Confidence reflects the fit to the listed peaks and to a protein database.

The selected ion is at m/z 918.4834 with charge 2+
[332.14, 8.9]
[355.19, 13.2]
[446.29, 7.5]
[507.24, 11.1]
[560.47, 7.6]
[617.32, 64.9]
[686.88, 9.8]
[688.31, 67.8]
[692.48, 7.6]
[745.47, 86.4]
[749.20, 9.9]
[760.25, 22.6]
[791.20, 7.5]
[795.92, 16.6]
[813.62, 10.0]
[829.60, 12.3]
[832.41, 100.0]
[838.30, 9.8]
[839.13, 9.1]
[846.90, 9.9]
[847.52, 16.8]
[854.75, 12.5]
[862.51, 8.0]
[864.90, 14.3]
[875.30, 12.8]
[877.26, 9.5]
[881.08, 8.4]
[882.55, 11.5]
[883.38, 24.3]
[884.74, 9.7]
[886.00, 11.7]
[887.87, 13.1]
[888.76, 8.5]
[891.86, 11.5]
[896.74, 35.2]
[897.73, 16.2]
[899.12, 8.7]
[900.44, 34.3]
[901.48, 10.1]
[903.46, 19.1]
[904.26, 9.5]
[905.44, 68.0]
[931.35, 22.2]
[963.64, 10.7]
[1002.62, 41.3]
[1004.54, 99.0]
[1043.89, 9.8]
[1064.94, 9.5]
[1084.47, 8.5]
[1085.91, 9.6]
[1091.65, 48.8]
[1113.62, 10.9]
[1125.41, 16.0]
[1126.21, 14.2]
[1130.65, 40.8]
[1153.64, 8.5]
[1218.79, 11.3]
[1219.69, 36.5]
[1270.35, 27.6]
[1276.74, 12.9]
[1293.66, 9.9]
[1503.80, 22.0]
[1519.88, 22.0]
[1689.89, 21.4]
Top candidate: [Carbamyl]-VIVSTYQAVSGAGNEAVK, high
Mods: carbamylation on the N-terminus; Elemental formula: C79H130N22O28; Monoisotopic mass: 1834.9425 Da; Mass error: +5.3 ppm; Share of listed intensity explained: 57%; Backbone bonds with an ion: 15 of 17; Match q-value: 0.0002; From protein: Aspartate-semialdehyde dehydrogenase (asd, Q04797); Residues: 151-168; Organism: Bacillus subtilis; Stretches of unproven order: S4-T5, A16-V17
What each peak is:
  832.41 y9
  1004.54 b9
  745.47 y8
  905.44 b8
  688.31 y7
  617.32 y6
  1091.65 b10
  1002.62 y11
  1130.65 y12
  1219.69 b12
  1519.88 b15
  1689.89 b17
  847.52 y17 2+
  355.19 b3
  1276.74 b13
  1113.62 y12-NH3
  1293.66 y13
  560.47 y5
  791.20 y16 2+
  446.29 y4

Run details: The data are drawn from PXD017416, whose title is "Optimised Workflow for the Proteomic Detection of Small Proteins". Source organism: Bacillus subtilis subsp. subtilis str. 168. The sample: strain: 168 trp+; material: cells; extract: Lys-C digest; method: LTQ Orbitrap Elite, CID. Fragmentation used: CID. Low-resolution MS/MS; allow 0.5 m/z on fragment masses.